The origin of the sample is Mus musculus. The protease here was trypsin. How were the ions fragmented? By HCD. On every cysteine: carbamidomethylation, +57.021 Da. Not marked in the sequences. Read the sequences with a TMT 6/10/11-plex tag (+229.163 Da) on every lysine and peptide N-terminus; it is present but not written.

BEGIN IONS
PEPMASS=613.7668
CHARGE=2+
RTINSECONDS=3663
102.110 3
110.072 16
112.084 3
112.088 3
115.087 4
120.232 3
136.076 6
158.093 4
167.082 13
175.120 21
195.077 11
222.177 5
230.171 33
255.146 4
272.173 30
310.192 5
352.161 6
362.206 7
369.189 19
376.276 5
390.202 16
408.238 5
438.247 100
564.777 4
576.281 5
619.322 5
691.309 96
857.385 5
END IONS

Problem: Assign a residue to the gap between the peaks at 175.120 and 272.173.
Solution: The gap equals 97.053 and corresponds to proline (P), which has a residue mass of 97.053.

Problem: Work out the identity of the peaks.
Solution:
mz,ion
175.12,y1 +R
272.17,y2 +P
390.20,b1 +C
576.28,b2 +W
691.31,b3 +D
158.09,y1-NH3
255.15,y2-NH3
438.25,y4-H3PO4
857.39,b5-H3PO4
362.21,a1
564.78,parent-H3PO4^2
112.09,R-NH3 immonium
230.17,tag ion

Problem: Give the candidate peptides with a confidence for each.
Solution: CWDPS[Phospho]PR, secure

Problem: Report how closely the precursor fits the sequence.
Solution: By calculation the m/z is 613.7650, which means an error of +3.0 ppm.

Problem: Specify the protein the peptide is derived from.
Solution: Segment polarity protein dishevelled homolog DVL-3 (Dvl3, Q61062), residues 336 to 342.

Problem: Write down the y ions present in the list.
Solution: y1 and y2.

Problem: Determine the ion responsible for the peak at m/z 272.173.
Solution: m/z 272.173, ion y2, the last 2 residues (PR), charge 1+.